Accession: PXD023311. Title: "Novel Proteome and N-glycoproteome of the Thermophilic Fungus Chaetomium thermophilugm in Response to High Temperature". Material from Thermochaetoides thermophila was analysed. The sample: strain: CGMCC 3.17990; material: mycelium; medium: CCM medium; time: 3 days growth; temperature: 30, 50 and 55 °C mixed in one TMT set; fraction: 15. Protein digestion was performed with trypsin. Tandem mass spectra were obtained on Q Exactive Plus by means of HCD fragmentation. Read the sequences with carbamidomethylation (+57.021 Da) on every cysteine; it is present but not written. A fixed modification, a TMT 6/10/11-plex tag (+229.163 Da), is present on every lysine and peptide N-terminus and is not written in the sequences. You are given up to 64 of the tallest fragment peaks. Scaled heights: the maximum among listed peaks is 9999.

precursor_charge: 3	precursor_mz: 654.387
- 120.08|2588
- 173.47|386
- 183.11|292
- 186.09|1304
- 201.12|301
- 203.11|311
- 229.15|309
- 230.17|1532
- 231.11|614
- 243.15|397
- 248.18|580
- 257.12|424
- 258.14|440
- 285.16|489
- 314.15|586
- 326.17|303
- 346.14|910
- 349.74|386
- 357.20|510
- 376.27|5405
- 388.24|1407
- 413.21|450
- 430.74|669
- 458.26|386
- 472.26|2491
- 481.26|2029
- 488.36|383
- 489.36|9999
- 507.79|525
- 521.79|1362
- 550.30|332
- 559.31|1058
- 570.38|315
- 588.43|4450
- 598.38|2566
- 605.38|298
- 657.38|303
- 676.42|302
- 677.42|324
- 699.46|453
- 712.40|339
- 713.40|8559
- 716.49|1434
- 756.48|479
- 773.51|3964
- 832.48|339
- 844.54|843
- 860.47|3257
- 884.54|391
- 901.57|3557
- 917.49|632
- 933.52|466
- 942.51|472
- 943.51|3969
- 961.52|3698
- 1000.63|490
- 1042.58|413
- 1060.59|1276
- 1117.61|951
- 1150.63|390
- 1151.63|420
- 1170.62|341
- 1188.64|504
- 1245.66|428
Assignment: GTPLN[+0.9840]FTVGAGQVIK - 99%
Mods: deamidation on N5
Molecular formula: C84[13C]8H151N19[15N]2O25
Theoretical neutral mass: 1960.1399 Da
Intensity explained: 80%
Backbone bonds with an ion: 12 of 14
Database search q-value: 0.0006
Taxon: Chaetomium thermophilum
Order not shown by the fragments: G1-T2, P3-L4
Labelled peaks:
| m/z | ion |
|---|---|
| 120.08 | F immonium |
| 183.11 | int TV-H2O |
| 186.09 | int GQ |
| 201.12 | int TV |
| 230.17 | tag ion |
| 257.12 | int AGQ |
| 258.14 | int TVG |
| 285.16 | int GQV |
| 314.15 | int GAGQ |
| 326.17 | int PLN[+0.9840] |
| 376.27 | y1 |
| 388.24 | b2 |
| 489.36 | y2 |
| 570.38 | a4 |
| 588.43 | y3 |
| 598.38 | b4 |
| 699.46 | y4-NH3 |
| 713.40 | b5 |
| 716.49 | y4 |
| 756.48 | y5-NH3 |
| 773.51 | y5 |
| 832.48 | a6 |
| 844.54 | y6 |
| 860.47 | b6 |
| 884.54 | y7-NH3 |
| 901.57 | y7 |
| 933.52 | a7 |
| 943.51 | b7-H2O |
| 961.52 | b7 |
| 1000.63 | y8 |
| 1042.58 | b8-H2O |
| 1060.59 | b8 |
| 1117.61 | b9 |
| 1170.62 | b10-H2O |
| 1188.64 | b10 |
| 1245.66 | b11 |